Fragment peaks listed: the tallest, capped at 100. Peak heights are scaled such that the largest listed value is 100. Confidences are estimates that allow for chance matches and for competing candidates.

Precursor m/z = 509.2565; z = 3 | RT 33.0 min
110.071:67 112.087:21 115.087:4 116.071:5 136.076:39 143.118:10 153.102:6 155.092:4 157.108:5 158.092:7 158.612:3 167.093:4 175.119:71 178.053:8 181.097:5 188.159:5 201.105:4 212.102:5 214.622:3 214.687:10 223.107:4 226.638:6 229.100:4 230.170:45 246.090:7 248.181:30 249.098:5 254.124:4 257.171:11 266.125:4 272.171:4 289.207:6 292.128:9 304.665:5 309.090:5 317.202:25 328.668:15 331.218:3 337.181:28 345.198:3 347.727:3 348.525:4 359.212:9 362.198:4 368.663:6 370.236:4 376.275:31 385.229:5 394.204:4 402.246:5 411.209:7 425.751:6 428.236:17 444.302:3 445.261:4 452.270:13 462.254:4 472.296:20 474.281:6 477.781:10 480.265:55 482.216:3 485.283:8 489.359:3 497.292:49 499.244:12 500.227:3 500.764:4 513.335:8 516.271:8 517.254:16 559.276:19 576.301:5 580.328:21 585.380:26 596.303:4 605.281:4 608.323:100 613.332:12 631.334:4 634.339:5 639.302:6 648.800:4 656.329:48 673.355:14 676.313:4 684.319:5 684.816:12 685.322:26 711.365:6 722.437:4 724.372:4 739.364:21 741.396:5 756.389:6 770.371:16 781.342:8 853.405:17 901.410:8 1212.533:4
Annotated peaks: 175.119: y1 +R, 331.218: y2 +R, 445.261: y3 +N, 576.301: y4 +M, 673.355: y5 +P, 337.181: y5²⁺, 394.204: y6²⁺ +N, 605.281: y9²⁺ +YQM, 317.202: b1 +(+229.16)-S, 480.265: b2 +Y, 608.323: b3 +Q, 739.364: b4 +M, 853.405: b5 +N, 157.108: y1-H2O, 158.092: y1-NH3, 428.236: y3-NH3, 214.622: y3-NH3²⁺, 559.276: y4-NH3, 656.329: y5-NH3, 328.668: y5-NH3²⁺, 770.371: y6-NH3, 901.410: y7-NH3, 462.254: b2-H2O, 289.207: a1, 452.270: a2, 580.328: a3, 711.365: a4, 201.105: internal-PM-CO, 212.102: internal-NP, 229.100: internal-PM, 246.090: internal-MN, 292.128: internal-YQ, 499.244: internal-PMNR, 112.087: immonium R-NH3, 136.076: immonium Y, 230.170: whole tag
Assignment: (+229.16)-SYQMNPMNRR [very high, 99%]
Molecular formula: C60[13C]4H105N20[15N]O18S2
Calculated mass: 1524.7492 Da
Share of listed intensity explained: 54%
Backbone bonds with an ion: 9 of 9
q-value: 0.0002

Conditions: The sample was digested using trypsin.